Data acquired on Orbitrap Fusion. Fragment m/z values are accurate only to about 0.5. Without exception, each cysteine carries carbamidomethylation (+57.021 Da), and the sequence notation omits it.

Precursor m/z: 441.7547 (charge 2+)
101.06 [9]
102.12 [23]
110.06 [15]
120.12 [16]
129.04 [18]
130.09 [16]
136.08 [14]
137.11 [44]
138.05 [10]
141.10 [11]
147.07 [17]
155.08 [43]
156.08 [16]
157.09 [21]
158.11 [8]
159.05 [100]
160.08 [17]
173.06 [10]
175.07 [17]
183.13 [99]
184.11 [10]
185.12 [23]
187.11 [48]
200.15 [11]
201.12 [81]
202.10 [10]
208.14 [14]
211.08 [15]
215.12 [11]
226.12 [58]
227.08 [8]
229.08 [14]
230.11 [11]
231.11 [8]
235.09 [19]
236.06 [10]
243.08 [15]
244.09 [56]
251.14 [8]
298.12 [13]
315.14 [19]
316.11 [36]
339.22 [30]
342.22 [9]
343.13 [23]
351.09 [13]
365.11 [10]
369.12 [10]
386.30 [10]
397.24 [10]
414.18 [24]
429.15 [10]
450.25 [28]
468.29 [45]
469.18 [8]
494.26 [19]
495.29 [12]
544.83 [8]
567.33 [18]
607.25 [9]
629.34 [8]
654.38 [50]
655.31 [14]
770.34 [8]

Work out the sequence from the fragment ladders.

Charge 2+ and m/z 441.7547 put the neutral mass of the precursor at 881.495 Da.

The y-ion series, read from the C-terminus, with a start of 19.018 (water plus a proton):
y? 155.08: +136.06 = residues not identified by this step
y? 226.12: +71.04 = A
y? 339.22: +113.10 = L/I
y? 468.29: +129.07 = E
y? 567.33: +99.04 = V
y? 654.38: +87.05 = S
MH+ minus the last y ion: 228.12 = a gap that fits D + L/I, or E + V, or M + P, or N + N (order open)

Here is the b series, read from the N-terminus and starting from a proton (1.007):
b2 229.08: +228.07 = a gap that fits D + L/I, or E + V, or M + P, or N + N (order open)
b3 316.11: +87.03 = S

The steps fix (228.07 Da)SVELA(136.06 Da), where a mass stands for residues that they leave open. L stands for leucine or isoleucine, which have the same mass.

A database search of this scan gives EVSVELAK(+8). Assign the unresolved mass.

Gap 228.07 -> EV (228.111)
Gap 136.06 -> K(+8) (136.109)
The peptide's calculated mass is 881.495 Da.

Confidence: 0.99
Explained peaks:
ion	m/z
a2	201.12
y2	226.12
y6	654.38
y4	468.29
y1-H2O	137.11
y1	155.08
b3	316.11
y3	339.22
y4-H2O	450.25
a1	102.12
y5	567.33
b2-H2O	211.08
y6 13C	655.31
b2	229.08
y2-H2O	208.14
b3-H2O	298.12
b4-H2O	397.24
y4 13C	469.18
a6	629.34